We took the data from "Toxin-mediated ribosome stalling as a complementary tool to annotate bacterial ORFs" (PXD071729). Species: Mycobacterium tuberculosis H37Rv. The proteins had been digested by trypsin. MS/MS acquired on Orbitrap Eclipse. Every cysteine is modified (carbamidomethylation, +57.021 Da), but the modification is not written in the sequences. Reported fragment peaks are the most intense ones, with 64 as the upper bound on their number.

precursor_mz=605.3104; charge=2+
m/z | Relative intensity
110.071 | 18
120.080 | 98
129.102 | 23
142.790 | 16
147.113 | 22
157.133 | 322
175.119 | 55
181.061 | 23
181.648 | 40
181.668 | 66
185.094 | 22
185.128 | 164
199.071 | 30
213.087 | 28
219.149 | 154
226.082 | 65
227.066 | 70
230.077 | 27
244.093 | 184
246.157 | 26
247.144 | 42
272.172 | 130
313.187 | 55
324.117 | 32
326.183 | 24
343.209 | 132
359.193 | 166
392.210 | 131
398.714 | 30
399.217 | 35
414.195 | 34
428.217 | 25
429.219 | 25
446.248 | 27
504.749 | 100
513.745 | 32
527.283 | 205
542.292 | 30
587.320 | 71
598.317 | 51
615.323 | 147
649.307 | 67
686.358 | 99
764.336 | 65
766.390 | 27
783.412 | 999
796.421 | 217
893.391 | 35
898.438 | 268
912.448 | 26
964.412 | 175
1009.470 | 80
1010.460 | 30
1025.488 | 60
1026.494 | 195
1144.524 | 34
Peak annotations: {"y1": 147.113, "y3": 359.193, "y5": 527.283, "y6": 598.317, "y8": 796.421, "y8²⁺": 398.714, "y10": 1025.488, "b2": 185.128, "b4": 414.195, "y1-H2O": 129.102, "a2": 157.133}
Candidates:
1) LANDPTAPAPDK: 0.99
Formula: C52H84N14O19
Share of listed intensity explained: 24%
Bonds covered: 6 of 11
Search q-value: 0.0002
Protein match: Diacyltrehalose acyltransferase Chp2 (chp2, O50440)
Position in protein: 154-165
Measured neutral mass: 1208.606 Da
Residues the ladder does not order: L1-A2, N3-D4, P5-T6, P8-A9, P10-D11
Probably co-isolated: AIQDPASGQPAR/2 at m/z 605.81, with y1 175.119, y2 246.157, b3 313.187, y3 343.209, b4 428.217, y6 615.323, y7 686.358, y8 783.412, y9 898.438, y10 1026.494